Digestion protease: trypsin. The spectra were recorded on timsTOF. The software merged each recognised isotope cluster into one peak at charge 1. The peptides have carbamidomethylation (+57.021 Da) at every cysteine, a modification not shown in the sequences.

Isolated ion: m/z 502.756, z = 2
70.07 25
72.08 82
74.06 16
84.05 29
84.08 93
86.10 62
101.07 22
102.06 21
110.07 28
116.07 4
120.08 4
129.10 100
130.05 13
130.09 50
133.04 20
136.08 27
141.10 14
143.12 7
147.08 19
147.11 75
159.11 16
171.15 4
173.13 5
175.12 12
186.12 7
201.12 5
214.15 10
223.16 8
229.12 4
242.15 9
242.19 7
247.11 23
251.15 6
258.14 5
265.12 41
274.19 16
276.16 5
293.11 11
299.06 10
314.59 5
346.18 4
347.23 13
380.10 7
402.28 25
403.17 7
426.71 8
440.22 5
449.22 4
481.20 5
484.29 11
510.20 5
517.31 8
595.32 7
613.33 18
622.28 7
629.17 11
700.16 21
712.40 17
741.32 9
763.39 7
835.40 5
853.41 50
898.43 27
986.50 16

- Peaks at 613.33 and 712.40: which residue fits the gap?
  The difference is 99.07, which corresponds to valine (V), residue mass 99.07.

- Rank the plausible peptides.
  EYVEHTVK
Certainty: secure

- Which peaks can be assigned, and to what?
  147.11 = y1, 347.23 = y3, 484.29 = y4, 613.33 = y5, 712.40 = y6, 293.11 = b2, 129.10 = y1-H2O, 130.09 = y1-NH3, 595.32 = y5-H2O, 741.32 = b6-H2O, 102.06 = a1, 265.12 = a2, 72.08 = immonium V, 74.06 = immonium T, 84.05 = immonium E-H2O, 84.08 = immonium K-NH3, 110.07 = immonium H, 136.08 = immonium Y

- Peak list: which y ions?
  y1, y3, y4, y5 and y6.